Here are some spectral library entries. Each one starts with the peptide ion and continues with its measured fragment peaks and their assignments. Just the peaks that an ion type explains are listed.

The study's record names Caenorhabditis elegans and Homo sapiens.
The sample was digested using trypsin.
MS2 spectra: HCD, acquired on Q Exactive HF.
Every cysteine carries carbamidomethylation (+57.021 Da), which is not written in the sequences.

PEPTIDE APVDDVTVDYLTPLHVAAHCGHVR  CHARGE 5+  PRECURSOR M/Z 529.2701
312.1549 / 459 internal PVD, 348.1991 / 237 internal PLH, 381.8561 / 261 y10+++, 383.1854 / 298 b4, 451.8985 / 534 y12+++
468.2645 / 292 y4, 498.2183 / 401 b5, 526.2507 / 204 internal PVDDV, 572.2792 / 753 y10++, 597.2853 / 356 b6
628.2921 / 555 y5, 677.3547 / 921 y12++, 680.3176 / 598 b7-H2O, 698.3364 / 371 b7, 727.8749 / 711 y13++
765.3561 / 316 y6, 836.3857 / 502 y7, 907.4312 / 999 y8, 1006.4901 / 434 y9
Est. probability: 99%

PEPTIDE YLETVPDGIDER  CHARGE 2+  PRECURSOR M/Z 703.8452
102.0555 / 83 imm. E, 136.0758 / 999 imm. Y, 175.1191 / 318 y1, 249.1597 / 663 a2, 277.1549 / 337 b2
304.1617 / 444 y2, 312.1558 / 97 internal VPD, 401.1893 / 65 y7++, 406.1973 / 82 b3, 489.2346 / 144 b4-H2O
589.2939 / 356 y5, 801.3749 / 785 y7, 900.4450 / 78 y8, 1001.4902 / 156 y9, 1130.5383 / 151 y10
Est. probability: 99%

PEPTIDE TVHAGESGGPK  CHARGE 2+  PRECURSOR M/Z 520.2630
72.0814 / 29 imm. V, 84.0814 / 77 imm. K-NH3, 110.0717 / 516 imm. H, 129.1025 / 142 y1-H2O, 130.0862 / 33 y1-NH3
147.1128 / 133 y1, 173.1287 / 351 a2, 181.1087 / 76 internal HA-CO, 201.1238 / 77 b2, 209.1037 / 183 internal HA
226.1549 / 45 y2-H2O, 237.1339 / 32 internal VH, 244.1662 / 136 y2, 301.1858 / 54 y3, 320.1699 / 62 b3-H2O
338.1823 / 189 b3, 358.2073 / 33 y4, 409.2195 / 35 b4, 411.1989 / 46 y9-H2O++, 420.2040 / 999 y9++
445.2414 / 79 y5, 469.7365 / 17 y10++, 631.3050 / 273 y7, 702.3428 / 400 y8, 839.4025 / 152 y9
Est. probability: 99%